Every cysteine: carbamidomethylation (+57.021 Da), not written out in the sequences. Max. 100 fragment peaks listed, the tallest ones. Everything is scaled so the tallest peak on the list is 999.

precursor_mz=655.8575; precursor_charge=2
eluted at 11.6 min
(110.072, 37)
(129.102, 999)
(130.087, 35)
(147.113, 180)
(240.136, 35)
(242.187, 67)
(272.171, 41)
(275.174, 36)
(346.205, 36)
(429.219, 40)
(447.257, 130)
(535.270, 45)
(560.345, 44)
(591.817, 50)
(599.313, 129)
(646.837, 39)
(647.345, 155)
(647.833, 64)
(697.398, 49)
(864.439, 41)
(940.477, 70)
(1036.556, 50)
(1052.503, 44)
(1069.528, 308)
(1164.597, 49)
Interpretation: LKEENHLTAQK, probability 99%
Modifications: none
Molecular formula: C56H95N17O19
Error: +1.1 ppm
Bond coverage: 9 of 10
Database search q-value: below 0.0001
Assignments: 110.072 = imm. H | 129.102 = y1-H2O | 130.087 = y1-NH3 | 147.113 = y1 | 242.187 = b2 | 275.174 = y2 | 346.205 = y3 | 447.257 = y4 | 535.270 = y9++ | 560.345 = y5 | 599.313 = y10++ | 647.345 = precursor-NH3++ | 697.398 = y6 | 940.477 = y8 | 1036.556 = b9 | 1052.503 = y9-NH3 | 1069.528 = y9 | 1164.597 = b10

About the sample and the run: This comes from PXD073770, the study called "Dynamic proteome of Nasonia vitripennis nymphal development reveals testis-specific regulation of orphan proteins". The material is from Nasonia vitripennis. Enzyme used for proteolysis: trypsin. Instrument used: Q Exactive HF.